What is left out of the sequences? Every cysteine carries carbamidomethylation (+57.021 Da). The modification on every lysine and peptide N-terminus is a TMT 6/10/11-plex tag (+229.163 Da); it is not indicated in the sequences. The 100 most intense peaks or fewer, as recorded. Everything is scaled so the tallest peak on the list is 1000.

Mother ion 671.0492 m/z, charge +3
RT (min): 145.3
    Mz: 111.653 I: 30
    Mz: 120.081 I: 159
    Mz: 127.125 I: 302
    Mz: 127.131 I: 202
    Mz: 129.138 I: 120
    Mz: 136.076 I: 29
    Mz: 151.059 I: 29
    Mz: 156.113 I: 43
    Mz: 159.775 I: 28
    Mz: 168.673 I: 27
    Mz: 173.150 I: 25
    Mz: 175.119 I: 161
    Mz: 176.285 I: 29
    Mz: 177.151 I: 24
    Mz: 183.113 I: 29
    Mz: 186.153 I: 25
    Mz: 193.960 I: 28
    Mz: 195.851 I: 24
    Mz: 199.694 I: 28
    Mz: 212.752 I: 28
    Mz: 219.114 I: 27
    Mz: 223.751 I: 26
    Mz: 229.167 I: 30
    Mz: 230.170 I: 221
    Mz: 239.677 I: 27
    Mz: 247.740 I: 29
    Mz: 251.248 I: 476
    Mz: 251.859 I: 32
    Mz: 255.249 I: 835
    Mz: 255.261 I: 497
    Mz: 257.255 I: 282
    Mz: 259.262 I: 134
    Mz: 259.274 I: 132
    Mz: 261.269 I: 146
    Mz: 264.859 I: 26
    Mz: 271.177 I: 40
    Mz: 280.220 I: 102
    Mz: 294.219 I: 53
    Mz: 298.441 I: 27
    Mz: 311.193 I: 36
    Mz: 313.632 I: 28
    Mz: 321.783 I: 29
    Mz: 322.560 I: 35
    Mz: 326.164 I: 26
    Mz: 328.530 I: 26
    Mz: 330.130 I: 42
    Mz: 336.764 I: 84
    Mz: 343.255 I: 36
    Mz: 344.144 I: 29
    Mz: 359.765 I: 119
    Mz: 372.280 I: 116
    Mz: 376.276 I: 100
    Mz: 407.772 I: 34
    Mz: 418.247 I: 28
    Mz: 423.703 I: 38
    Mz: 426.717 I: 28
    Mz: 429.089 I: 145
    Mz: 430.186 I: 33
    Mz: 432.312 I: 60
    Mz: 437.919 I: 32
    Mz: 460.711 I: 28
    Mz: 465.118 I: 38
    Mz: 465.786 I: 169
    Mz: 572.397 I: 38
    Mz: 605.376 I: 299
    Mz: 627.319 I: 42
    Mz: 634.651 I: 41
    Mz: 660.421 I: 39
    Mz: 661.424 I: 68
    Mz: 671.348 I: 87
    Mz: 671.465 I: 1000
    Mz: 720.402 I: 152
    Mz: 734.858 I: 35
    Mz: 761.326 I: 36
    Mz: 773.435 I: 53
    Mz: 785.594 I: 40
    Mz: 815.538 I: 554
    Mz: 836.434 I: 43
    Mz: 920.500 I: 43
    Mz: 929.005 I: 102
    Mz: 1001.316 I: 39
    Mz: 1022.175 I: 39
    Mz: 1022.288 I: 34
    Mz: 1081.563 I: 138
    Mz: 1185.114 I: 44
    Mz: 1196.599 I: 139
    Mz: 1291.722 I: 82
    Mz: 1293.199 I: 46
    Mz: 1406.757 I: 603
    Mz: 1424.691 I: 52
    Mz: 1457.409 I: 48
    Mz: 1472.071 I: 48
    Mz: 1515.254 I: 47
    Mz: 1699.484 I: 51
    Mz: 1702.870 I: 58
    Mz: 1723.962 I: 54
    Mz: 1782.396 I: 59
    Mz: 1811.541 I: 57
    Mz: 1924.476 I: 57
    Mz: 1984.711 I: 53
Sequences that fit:
1. KLN(+0.98)DFVDDVAFIR [confident]
Monoisotopic mass: 2010.1192 Da; Precursor error: +3.3 ppm; Explained intensity: 34%; Bonds covered: 6 of 12; From protein: Alpha-1,4 glucan phosphorylase (A0A3Q2CIL7); Location: 564-576; Measured neutral mass: 2010.126 Da
Annotated peaks: 120.081 [imm(F)], 127.125 [reporter], 127.131 [reporter], 129.138 [reporter], 175.119 [y1], 230.170 [tag ion], 271.177 [y2-NH3], 294.219 [b1^2], 330.130 [internal-VDD], 344.144 [internal-LN(+0.98)D], 418.247 [y3-NH3], 465.786 [b4^2], 605.376 [y5], 720.402 [y6], 815.538 [b3], 1081.563 [y9], 1196.599 [y10], 1291.722 [b7], 1406.757 [b8], 1424.691 [y12]

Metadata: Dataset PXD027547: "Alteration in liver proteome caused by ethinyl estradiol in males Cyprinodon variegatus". The sample comes from Cyprinodon variegatus. Proteins were proteolysed with trypsin. Analysis was carried out on LTQ Orbitrap Elite.